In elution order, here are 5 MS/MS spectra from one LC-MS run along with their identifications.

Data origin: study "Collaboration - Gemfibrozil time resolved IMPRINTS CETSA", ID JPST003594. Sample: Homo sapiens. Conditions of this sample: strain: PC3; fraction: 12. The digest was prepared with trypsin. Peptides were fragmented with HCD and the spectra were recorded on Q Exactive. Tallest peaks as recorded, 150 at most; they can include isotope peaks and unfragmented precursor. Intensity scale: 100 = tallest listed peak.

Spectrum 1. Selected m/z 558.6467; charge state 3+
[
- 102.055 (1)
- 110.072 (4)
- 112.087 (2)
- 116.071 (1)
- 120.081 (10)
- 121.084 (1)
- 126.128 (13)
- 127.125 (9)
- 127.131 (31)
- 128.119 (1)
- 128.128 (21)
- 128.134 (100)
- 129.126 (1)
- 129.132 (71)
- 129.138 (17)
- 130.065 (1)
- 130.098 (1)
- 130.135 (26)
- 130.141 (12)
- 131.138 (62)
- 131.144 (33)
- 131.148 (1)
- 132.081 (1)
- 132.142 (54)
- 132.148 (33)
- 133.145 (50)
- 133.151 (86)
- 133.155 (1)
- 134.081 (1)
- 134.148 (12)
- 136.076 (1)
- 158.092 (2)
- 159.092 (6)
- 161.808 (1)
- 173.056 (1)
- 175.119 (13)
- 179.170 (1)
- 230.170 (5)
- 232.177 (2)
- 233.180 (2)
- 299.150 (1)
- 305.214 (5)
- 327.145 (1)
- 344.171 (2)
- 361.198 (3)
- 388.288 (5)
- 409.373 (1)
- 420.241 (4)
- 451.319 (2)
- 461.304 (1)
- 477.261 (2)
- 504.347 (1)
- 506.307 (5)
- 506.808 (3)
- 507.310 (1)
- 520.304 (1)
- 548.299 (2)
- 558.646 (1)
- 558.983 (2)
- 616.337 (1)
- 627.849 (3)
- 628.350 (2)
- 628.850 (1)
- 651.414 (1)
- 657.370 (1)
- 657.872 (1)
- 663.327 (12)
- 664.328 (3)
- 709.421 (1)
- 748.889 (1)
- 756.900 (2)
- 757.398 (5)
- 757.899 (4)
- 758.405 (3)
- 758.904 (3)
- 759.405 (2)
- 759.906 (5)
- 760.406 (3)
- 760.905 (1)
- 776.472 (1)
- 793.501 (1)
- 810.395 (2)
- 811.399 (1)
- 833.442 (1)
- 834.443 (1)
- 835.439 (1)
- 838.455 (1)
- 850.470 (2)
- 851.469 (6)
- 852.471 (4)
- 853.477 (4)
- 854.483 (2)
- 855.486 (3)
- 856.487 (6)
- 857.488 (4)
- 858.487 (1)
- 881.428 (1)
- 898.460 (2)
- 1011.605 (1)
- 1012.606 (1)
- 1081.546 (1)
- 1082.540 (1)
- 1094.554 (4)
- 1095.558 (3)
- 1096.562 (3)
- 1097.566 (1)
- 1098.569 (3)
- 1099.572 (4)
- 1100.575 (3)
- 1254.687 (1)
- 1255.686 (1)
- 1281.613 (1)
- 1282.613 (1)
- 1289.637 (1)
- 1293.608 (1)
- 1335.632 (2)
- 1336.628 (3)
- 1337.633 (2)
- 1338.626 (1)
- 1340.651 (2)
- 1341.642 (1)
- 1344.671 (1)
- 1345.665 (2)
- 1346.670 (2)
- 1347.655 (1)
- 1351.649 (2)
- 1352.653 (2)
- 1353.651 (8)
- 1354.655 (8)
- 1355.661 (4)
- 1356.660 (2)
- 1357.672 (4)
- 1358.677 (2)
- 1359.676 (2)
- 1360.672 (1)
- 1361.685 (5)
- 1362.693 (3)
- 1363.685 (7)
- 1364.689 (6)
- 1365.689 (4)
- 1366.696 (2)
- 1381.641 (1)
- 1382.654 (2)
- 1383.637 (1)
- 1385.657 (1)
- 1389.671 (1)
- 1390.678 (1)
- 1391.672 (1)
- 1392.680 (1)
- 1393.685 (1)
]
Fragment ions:
175.119: y1
361.198: y2
793.501: y3
1011.605: y5
506.307: y5++
1254.687: y8
627.849: y8++
420.241: b1
477.261: b2
548.299: b3
663.327: b4
810.395: b5
881.428: b6
657.370: b7++
158.092: y1-NH3
344.171: y2-NH3
776.472: y3-NH3
520.304: a3
558.646: parent+++
651.414: int. FAK[+304.2071]
112.087: imm R-NH3
120.081: imm F
159.092: imm W
305.214: whole tag
126.128: reporter
127.125: reporter
127.131: reporter
128.128: reporter
128.134: reporter
129.126: reporter
129.132: reporter
129.138: reporter
130.135: reporter
130.141: reporter
131.138: reporter
131.144: reporter
131.148: reporter
132.142: reporter
132.148: reporter
133.145: reporter
133.151: reporter
133.155: reporter
134.148: reporter
121.084: imm F 13C
506.808: y5++ 13C
507.310: y5++ 13C2
558.983: parent+++ 13C
628.350: y8++ 13C
628.850: y8++ 13C2
657.872: b7++ 13C
664.328: b4 13C
811.399: b5 13C
1012.606: y5 13C
1255.686: y8 13C
Peptide call: [+304.2071]-DGADFAK[+304.2071]WR - high, 99%
Bonds covered: 8 of 8
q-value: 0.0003
Observed mass: 1672.918 Da
Residues whose order the peaks leave open: none

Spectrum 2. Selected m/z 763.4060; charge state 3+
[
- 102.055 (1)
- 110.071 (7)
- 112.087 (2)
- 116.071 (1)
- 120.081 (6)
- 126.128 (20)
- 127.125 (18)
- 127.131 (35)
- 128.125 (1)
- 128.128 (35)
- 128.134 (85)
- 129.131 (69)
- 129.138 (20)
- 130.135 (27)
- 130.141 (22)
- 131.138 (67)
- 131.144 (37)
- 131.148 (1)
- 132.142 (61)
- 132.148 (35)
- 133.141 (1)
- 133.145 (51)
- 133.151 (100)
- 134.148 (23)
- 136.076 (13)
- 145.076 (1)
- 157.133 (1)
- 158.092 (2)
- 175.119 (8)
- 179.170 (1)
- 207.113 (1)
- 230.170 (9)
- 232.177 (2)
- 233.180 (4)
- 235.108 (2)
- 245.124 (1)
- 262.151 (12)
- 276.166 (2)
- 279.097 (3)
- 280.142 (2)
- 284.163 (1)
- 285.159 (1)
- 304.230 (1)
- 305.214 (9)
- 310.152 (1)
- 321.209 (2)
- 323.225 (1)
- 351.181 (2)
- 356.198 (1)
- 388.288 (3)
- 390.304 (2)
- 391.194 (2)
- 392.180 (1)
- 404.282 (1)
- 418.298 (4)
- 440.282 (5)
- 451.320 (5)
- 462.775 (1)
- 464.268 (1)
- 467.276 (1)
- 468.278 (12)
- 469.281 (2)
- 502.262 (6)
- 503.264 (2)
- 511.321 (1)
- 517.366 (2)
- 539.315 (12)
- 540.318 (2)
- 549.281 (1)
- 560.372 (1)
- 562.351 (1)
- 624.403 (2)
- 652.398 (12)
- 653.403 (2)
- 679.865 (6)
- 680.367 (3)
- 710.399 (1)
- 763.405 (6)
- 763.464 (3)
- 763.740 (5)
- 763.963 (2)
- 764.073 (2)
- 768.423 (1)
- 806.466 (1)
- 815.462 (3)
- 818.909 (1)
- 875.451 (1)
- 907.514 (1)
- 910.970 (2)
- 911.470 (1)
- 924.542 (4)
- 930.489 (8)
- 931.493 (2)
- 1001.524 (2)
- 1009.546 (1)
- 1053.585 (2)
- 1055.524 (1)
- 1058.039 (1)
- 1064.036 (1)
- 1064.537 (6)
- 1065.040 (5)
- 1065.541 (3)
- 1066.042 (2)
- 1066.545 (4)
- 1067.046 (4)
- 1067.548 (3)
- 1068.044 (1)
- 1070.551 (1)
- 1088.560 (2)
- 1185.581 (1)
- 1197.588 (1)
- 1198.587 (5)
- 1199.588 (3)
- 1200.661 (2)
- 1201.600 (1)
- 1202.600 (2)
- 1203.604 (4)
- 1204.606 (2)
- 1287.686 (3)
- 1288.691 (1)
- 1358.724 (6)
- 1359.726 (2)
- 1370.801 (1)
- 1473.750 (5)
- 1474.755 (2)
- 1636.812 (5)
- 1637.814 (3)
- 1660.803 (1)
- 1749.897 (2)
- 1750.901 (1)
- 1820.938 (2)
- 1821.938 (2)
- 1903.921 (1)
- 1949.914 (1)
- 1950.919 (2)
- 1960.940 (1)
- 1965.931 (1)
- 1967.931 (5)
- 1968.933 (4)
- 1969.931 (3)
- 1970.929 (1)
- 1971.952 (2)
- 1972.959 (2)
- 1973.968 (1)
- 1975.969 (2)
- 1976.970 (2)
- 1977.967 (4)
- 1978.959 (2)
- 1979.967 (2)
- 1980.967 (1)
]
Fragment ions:
175.119: y1
262.151: y2
391.194: y3
924.542: y5
462.775: y5++
1053.585: y6
1200.661: y7
1287.686: y8
1358.724: y9
679.865: y9++
1473.750: y10
1636.812: y11
818.909: y11++
1749.897: y12
875.451: y12++
1820.938: y13
910.970: y13++
468.278: b1
539.315: b2
652.398: b3
815.462: b4
930.489: b5
1001.524: b6
1088.560: b7
158.092: y1-NH3
245.124: y2-NH3
806.466: y4-NH3
907.514: y5-NH3
1070.551: b7-H2O
440.282: a1
511.321: a2
624.403: a3
763.405: parent+++
207.113: int. SF-CO
235.108: int. SF
279.097: int. YD
392.180: int. LYD
562.351: int. K[+304.2071]E
102.055: imm E
112.087: imm R-NH3
120.081: imm F
136.076: imm Y
305.214: whole tag
126.128: reporter
127.125: reporter
127.131: reporter
128.125: reporter
128.128: reporter
128.134: reporter
129.131: reporter
129.138: reporter
130.135: reporter
130.141: reporter
131.138: reporter
131.144: reporter
131.148: reporter
132.142: reporter
132.148: reporter
133.141: reporter
133.145: reporter
133.151: reporter
134.148: reporter
469.281: b1 13C
540.318: b2 13C
653.403: b3 13C
680.367: y9++ 13C
763.740: parent+++ 13C
764.073: parent+++ 13C2
911.470: y13++ 13C
931.493: b5 13C
1288.691: y8 13C
1359.726: y9 13C
1474.755: y10 13C
1637.814: y11 13C
1750.901: y12 13C
1821.938: y13 13C
Peptide call: [+304.2071]-YALYDASFETK[+304.2071]ESR - high, 99%
Bonds covered: 12 of 13
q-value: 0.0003
Protein's organism: Homo sapiens
Observed mass: 2287.196 Da
Residues whose order the peaks leave open: T10-K11

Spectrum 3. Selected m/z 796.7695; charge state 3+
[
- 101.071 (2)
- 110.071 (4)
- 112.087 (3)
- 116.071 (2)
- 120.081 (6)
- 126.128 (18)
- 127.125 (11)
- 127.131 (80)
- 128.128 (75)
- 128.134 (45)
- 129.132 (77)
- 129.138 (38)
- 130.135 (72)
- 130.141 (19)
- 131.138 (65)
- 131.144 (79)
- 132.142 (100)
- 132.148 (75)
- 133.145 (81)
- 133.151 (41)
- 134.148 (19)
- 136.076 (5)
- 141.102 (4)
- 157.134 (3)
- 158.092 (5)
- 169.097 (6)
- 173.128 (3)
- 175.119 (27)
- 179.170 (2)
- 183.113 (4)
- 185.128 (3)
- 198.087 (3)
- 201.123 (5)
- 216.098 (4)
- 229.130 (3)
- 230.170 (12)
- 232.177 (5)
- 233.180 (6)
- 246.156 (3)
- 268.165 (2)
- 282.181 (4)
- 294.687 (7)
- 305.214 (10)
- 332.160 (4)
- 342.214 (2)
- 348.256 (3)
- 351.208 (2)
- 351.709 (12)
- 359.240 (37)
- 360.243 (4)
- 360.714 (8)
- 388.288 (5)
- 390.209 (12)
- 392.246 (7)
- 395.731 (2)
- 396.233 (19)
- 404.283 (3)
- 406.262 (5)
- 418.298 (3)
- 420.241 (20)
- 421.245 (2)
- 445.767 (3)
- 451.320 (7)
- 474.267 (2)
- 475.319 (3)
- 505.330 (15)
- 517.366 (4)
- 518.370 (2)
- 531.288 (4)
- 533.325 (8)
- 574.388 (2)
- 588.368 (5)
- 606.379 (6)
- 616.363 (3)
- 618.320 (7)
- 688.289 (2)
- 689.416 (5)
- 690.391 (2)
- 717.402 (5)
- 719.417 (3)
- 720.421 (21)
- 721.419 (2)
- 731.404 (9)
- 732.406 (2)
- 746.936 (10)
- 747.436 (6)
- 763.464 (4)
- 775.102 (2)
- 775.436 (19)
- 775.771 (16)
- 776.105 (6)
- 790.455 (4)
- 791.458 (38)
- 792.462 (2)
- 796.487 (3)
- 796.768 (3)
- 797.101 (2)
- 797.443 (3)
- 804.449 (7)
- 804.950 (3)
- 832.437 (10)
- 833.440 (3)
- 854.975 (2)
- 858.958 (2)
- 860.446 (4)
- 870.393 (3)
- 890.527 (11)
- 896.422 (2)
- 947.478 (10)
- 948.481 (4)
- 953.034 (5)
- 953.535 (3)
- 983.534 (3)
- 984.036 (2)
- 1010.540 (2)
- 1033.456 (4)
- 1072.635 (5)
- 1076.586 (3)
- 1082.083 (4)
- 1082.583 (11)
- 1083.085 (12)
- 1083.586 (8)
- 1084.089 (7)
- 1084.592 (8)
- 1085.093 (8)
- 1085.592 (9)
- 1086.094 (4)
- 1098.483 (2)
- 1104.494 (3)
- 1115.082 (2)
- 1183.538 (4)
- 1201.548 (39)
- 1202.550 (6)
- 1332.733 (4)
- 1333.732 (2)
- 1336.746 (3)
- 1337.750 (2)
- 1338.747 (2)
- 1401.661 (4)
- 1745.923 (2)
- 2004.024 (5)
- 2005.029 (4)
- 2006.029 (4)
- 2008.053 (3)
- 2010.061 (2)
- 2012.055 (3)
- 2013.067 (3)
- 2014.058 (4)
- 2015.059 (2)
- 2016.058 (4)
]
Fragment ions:
175.119: y1
246.156: y2
359.240: y3
474.267: y4
531.288: y5
618.320: y6
731.404: y7
860.446: y8
947.478: y9
690.391: y10++
746.936: y11++
804.449: y12++
854.975: y13++
420.241: b1
533.325: b2
158.092: y1-NH3
229.130: y2-NH3
342.214: y3-NH3
616.363: b3-CH4SO
832.437: b5-CH4SO
2012.055: b13-H2O
392.246: a1
505.330: a2
775.436: parent-CH4SO+++
796.768: parent+++
112.087: imm R-NH3
305.214: whole tag
126.128: reporter
127.125: reporter
127.131: reporter
128.128: reporter
128.134: reporter
129.132: reporter
129.138: reporter
130.135: reporter
130.141: reporter
131.138: reporter
131.144: reporter
132.142: reporter
132.148: reporter
133.145: reporter
133.151: reporter
134.148: reporter
360.243: y3 13C
421.245: b1 13C
732.406: y7 13C
747.436: y11++ 13C
775.771: parent-CH4SO+++ 13C
776.105: parent-CH4SO+++ 13C2
797.101: parent+++ 13C
804.950: y12++ 13C
833.440: b5-CH4SO 13C
948.481: y9 13C
2013.067: b13-H2O 13C
2014.058: b13-H2O 13C2
2015.059: b13-H2O 13C3
Peptide call: [+304.2071]-DLM[+15.9949]TDLK[+304.2071]SEISGDLAR - high, 99%
Bonds covered: 15 of 15
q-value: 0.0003
Protein's organism: Homo sapiens
Observed mass: 2387.287 Da
Residues whose order the peaks leave open: none

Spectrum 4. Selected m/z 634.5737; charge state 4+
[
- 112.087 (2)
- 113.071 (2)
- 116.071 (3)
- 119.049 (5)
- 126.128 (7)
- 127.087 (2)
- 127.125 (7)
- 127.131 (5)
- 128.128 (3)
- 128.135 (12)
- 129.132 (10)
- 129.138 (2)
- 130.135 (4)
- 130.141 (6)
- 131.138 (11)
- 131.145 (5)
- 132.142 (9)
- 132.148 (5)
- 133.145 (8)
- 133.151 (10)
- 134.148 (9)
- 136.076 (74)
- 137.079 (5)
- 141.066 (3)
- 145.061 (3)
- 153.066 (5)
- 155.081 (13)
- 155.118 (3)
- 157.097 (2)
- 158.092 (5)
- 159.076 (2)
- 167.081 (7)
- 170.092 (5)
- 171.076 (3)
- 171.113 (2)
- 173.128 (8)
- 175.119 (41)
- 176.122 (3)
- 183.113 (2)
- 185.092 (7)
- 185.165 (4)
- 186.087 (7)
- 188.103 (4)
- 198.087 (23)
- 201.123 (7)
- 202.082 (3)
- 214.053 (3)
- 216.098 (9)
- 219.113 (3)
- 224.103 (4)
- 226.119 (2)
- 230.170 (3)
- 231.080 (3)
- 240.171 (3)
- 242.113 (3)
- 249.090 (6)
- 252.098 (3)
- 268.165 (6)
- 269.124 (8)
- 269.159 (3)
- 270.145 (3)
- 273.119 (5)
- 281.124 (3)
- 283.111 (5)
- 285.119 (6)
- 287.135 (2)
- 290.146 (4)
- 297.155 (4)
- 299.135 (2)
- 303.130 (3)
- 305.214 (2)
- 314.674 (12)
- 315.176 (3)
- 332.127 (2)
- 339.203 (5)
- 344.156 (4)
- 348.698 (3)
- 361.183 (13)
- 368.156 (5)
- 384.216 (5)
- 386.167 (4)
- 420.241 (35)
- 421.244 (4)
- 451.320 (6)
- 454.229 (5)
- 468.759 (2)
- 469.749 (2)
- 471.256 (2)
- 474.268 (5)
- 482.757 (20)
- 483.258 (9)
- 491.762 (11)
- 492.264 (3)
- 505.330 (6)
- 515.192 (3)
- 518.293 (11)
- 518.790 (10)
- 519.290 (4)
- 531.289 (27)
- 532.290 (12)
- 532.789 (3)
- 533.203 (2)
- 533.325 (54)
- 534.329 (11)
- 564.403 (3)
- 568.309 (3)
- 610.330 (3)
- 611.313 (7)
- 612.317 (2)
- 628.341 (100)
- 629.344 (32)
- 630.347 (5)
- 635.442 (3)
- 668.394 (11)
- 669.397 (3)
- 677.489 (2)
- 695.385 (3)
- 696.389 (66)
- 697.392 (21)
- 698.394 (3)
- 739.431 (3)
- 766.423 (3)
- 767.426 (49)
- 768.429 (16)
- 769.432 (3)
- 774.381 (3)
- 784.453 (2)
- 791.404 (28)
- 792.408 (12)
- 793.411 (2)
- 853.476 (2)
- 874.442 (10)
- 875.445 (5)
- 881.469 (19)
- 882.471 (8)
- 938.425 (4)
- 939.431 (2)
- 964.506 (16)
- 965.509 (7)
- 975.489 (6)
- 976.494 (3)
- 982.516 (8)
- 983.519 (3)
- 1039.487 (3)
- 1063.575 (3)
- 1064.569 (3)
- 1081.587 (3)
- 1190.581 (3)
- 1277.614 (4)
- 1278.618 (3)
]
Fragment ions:
175.119: y1
290.146: y2
361.183: y3
474.268: y4
531.289: y5
628.341: y6
314.674: y6++
791.404: y7
1039.487: y9
420.241: b1
533.325: b2
696.389: b3
767.426: b4
881.469: b5
982.516: b6
1081.587: b7
158.092: y1-NH3
273.119: y2-NH3
344.156: y3-NH3
610.330: y6-H2O
611.313: y6-NH3
774.381: y7-NH3
874.442: y8-CH4SO
975.489: y9-CH4SO
1190.581: y12-CH4SO
1277.614: y13-CH4SO
964.506: b6-H2O
1063.575: b7-H2O
505.330: a2
668.394: a3
739.431: a4
853.476: a5
127.087: int. PG-CO
141.066: int. GT-H2O
145.061: int. SG
155.081: int. PG
159.076: int. GT
171.113: int. GI
173.128: int. TV-CO
183.113: int. TV-H2O
186.087: int. AN
188.103: int. NT-CO
198.087: int. NT-H2O
201.123: int. TV
202.082: int. SGG
216.098: int. NT
231.080: int. TM[+15.9949]-H2O
249.090: int. TM[+15.9949]
268.165: int. PGI
269.124: int. ANT-H2O
287.135: int. ANT
303.130: int. SGGT
339.203: int. PGIA
454.229: int. PGIAD
112.087: imm R-NH3
136.076: imm Y
305.214: whole tag
126.128: reporter
127.125: reporter
127.131: reporter
128.128: reporter
128.135: reporter
129.132: reporter
129.138: reporter
130.135: reporter
130.141: reporter
131.138: reporter
131.145: reporter
132.142: reporter
132.148: reporter
133.145: reporter
133.151: reporter
134.148: reporter
137.079: imm Y 13C
176.122: y1 13C
315.176: y6++ 13C
421.244: b1 13C
532.290: y5 13C
534.329: b2 13C
612.317: y6-NH3 13C
629.344: y6 13C
630.347: y6 13C2
669.397: a3 13C
697.392: b3 13C
698.394: b3 13C2
768.429: b4 13C
769.432: b4 13C2
792.408: y7 13C
793.411: y7 13C2
875.445: y8-CH4SO 13C
882.471: b5 13C
965.509: b6-H2O 13C
976.494: y9-CH4SO 13C
983.519: b6 13C
1064.569: b7-H2O 13C
1278.618: y13-CH4SO 13C
Peptide call: [+304.2071]-DLYANTVLSGGTTM[+15.9949]YPGIADR - high, 99%
Bonds covered: 15 of 20
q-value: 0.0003
Observed mass: 2534.266 Da
Residues whose order the peaks leave open: L8-T12, T13-M14

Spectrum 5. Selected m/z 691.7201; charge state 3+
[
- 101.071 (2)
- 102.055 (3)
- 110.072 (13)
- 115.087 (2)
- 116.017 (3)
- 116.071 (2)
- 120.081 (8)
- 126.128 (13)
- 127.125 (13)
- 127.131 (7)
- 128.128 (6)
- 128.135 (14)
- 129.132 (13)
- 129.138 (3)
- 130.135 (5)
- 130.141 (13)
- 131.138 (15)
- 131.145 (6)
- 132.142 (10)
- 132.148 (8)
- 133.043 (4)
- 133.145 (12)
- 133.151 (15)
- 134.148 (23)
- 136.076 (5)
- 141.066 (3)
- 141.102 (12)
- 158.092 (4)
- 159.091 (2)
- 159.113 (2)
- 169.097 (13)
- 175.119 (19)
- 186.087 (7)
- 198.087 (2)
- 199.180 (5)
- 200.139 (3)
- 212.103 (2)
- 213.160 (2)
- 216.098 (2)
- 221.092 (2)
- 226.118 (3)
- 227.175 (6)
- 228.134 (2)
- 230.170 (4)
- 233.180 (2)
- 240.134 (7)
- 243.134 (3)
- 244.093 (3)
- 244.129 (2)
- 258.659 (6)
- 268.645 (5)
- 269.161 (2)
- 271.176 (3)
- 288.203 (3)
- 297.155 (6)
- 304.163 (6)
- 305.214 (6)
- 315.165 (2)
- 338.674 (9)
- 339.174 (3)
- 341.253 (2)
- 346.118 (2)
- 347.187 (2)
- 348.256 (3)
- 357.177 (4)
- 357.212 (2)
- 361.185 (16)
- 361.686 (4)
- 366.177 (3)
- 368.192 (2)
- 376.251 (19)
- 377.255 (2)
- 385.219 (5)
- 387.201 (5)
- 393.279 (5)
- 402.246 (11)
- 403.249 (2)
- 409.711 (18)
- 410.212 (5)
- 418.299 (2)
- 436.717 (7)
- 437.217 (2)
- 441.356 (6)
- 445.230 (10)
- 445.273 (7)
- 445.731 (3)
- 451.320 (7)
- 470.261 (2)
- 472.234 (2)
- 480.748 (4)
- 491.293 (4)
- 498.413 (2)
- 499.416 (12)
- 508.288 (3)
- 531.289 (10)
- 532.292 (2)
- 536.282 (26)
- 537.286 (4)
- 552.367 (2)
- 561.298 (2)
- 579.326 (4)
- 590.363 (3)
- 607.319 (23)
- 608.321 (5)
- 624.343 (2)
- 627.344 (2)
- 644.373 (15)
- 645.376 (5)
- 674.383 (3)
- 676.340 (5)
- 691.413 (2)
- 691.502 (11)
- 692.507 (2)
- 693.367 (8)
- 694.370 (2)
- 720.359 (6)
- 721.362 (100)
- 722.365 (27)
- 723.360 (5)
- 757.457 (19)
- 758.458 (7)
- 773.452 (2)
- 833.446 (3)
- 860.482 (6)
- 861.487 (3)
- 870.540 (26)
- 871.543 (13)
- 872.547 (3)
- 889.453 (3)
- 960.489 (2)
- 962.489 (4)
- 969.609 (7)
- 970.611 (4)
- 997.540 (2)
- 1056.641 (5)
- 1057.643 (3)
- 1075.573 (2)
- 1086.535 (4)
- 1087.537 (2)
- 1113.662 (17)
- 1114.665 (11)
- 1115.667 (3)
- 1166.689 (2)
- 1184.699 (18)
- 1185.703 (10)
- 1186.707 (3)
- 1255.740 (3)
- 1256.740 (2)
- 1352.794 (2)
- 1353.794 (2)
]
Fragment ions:
175.119: y1
288.203: y2
402.246: y3
531.289: y4
644.373: y5
757.457: y6
870.540: y7
969.609: y8
1056.641: y9
1113.662: y10
1184.699: y11
1255.740: y12
1352.794: y13
376.251: b1
536.282: b2
607.319: b3
721.362: b4
889.453: b6
960.489: b7
158.092: y1-NH3
271.176: y2-NH3
385.219: y3-NH3
627.344: y5-NH3
1166.689: y11-H2O
1086.535: b9-H2O
348.256: a1
508.288: a2
579.326: a3
693.367: a4
141.102: int. PA-CO
169.097: int. PA
186.087: int. AN
198.087: int. AGS-H2O
199.180: int. IL-CO
200.139: int. NL-CO
212.103: int. NP
213.160: int. VI
216.098: int. AGS
226.118: int. GSV-H2O
227.175: int. IL
228.134: int. NL
240.134: int. PAA
243.134: int. LE
244.093: int. EN
244.129: int. GSV
297.155: int. PAAG
315.165: int. AGSV
346.118: int. C[+57.0215]AN
357.177: int. LEN
357.212: int. GSVI
470.261: int. LLEN
102.055: imm E
133.043: imm C(cam)
305.214: whole tag
126.128: reporter
127.125: reporter
127.131: reporter
128.128: reporter
128.135: reporter
129.132: reporter
129.138: reporter
130.135: reporter
130.141: reporter
131.138: reporter
131.145: reporter
132.142: reporter
132.148: reporter
133.145: reporter
133.151: reporter
134.148: reporter
377.255: b1 13C
403.249: y3 13C
532.292: y4 13C
537.286: b2 13C
608.321: b3 13C
645.376: y5 13C
694.370: a4 13C
722.365: b4 13C
758.458: y6 13C
871.543: y7 13C
872.547: y7 13C2
970.611: y8 13C
1057.643: y9 13C
1087.537: b9-H2O 13C
1114.665: y10 13C
1115.667: y10 13C2
1185.703: y11 13C
1186.707: y11 13C2
1256.740: y12 13C
1353.794: y13 13C
Peptide call: [+304.2071]-AC[+57.0215]ANPAAGSVILLENLR - high, 99%
Bonds covered: 16 of 16
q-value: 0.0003
Protein's organism: Homo sapiens
Observed mass: 2072.138 Da
Residues whose order the peaks leave open: none